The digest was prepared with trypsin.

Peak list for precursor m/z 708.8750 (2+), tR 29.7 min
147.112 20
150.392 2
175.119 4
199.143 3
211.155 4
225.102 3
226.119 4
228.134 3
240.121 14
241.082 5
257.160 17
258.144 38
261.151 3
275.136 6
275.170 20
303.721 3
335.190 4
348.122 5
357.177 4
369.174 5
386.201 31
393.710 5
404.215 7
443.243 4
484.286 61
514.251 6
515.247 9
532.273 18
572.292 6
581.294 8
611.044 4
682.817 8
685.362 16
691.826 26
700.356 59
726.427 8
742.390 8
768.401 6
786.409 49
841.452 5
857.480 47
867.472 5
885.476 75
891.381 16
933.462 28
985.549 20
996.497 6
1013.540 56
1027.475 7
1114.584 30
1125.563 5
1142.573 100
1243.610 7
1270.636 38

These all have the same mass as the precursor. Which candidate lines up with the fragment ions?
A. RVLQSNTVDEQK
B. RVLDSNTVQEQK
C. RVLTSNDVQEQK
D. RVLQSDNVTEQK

Answer: B, RVLDSNTVQEQK.

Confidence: almost certain
Peak annotations:
y1	147.112
internal VQ	228.134
y2-H2O	257.160
y2-NH3	258.144
y2	275.170
internal VQE	357.177
y3-H2O	386.201
b7++	393.710
y3	404.215
b8++	443.243
b4	484.286
y4-NH3	515.247
y4	532.273
y10-H2O++	572.292
y10++	581.294
b6	685.362
precursor-NH3++	700.356
b7-H2O	768.401
b7	786.409
a8	857.480
b8-H2O	867.472
b8	885.476
y8	933.462
b9	1013.540
a10	1114.584
b10-NH3	1125.563
b10	1142.573
y11-NH3	1243.610
b11	1270.636